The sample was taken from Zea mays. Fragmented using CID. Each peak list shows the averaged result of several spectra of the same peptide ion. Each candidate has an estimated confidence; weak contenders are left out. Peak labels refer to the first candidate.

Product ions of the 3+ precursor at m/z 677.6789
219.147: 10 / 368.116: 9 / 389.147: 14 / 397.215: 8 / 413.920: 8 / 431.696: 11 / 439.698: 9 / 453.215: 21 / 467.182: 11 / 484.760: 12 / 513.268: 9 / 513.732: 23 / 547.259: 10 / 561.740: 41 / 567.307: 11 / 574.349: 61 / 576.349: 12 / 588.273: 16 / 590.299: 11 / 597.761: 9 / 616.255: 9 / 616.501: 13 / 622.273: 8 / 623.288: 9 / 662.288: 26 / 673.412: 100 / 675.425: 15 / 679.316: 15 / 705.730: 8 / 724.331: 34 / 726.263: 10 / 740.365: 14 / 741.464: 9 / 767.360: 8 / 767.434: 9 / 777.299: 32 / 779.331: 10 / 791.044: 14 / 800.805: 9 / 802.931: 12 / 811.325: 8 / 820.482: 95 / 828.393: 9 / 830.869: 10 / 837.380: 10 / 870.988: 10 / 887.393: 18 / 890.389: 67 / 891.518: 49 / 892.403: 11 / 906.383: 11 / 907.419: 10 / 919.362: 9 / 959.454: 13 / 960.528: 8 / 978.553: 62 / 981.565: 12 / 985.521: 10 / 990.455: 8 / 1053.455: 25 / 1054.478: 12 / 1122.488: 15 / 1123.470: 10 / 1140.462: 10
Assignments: y5 574.349; y6 673.412; y7 820.482; y8 891.518; y9 978.553; b4 547.259; b5 662.288; b6 777.299; b7 890.389; b8 1053.455; b9 1140.462; y9-18 960.528; b9-18 1122.488; b9-18^2 561.740; int(HDD) 368.116; int(VHDD) 467.182
Candidates:
1. FYVHDDIYSAFVSQIVK: secure
Mods: none
Elemental formula: C97H139N21O27
Calculated monoisotopic mass: 2030.0149 Da
Intensity explained: 53%
Bond coverage: 9 of 16